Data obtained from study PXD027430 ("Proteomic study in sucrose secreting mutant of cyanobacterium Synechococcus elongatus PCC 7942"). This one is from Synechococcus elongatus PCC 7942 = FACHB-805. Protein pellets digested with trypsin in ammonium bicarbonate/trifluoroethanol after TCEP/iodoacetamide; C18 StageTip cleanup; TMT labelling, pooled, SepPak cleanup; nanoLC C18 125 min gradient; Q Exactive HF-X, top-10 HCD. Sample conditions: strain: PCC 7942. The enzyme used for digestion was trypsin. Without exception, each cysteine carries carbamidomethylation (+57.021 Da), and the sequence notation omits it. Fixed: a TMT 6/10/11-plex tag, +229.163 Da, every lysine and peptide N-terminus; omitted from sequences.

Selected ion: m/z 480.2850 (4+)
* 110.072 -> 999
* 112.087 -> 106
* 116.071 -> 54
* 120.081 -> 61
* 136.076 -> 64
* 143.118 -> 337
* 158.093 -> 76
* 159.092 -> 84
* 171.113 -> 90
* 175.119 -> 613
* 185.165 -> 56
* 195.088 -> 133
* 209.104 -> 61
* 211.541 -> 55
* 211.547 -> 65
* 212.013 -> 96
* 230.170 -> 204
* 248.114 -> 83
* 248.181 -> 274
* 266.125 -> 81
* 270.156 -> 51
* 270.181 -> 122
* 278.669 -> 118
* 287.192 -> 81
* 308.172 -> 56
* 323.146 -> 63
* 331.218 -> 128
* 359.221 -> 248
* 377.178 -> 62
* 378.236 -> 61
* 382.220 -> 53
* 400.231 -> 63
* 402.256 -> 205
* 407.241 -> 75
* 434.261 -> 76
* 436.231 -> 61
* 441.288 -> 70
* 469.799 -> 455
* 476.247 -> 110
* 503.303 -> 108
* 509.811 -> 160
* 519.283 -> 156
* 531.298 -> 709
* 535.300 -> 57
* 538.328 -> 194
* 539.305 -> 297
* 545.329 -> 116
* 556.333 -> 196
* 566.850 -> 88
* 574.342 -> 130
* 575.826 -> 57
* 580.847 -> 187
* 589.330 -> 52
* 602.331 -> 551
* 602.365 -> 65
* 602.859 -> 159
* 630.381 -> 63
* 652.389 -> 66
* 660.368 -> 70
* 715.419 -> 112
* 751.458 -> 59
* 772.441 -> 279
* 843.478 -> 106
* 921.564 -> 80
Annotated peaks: 110.072 -> imm. H; 531.298 -> b3; 175.119 -> y1; 602.331 -> b4; 469.799 -> y8(2+); 143.118 -> int. LG-28; 539.305 -> y4-17; 772.441 -> b6; 359.221 -> y9(3+); 402.256 -> b2; 230.170 -> whole tag; 556.333 -> y4; 538.328 -> y9(2+); 519.283 -> b9(2+); 195.088 -> int. HG; 574.342 -> a4; 331.218 -> b1; 270.181 -> int. GLV; 278.669 -> y4(2+); 715.419 -> b5; 503.303 -> a3; 112.087 -> imm. R-17; 843.478 -> b7; 171.113 -> int. LG; 266.125 -> int. GAH; 921.564 -> y8-17; 158.093 -> y1-17; 407.241 -> int. HGLV; 441.288 -> y7(2+); 652.389 -> y5-17; 323.146 -> int. GAHG; 209.104 -> int. AH; 751.458 -> y6-17; 575.826 -> b10(2+); 308.172 -> int. HGL; 382.220 -> int. PQR; 270.156 -> y4-17(2+)
Suggested sequence: TAEALGAHGLVIPQRR, probability 0.99
Mods: only the fixed ones | Molecular formula: C81[13C]4H145N26[15N]O23 | Mass error: -0.1 ppm | Intensity explained: 75% | Backbone bonds with an ion: 12 of 15 | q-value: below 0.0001 | Protein match: RNA methyltransferase TrmH, group 3 (Synpcc7942_2119, Q31LC0) | Precursor neutral mass: 1917.111 Da | Residues the ladder does not order: V11-I12, P13-R15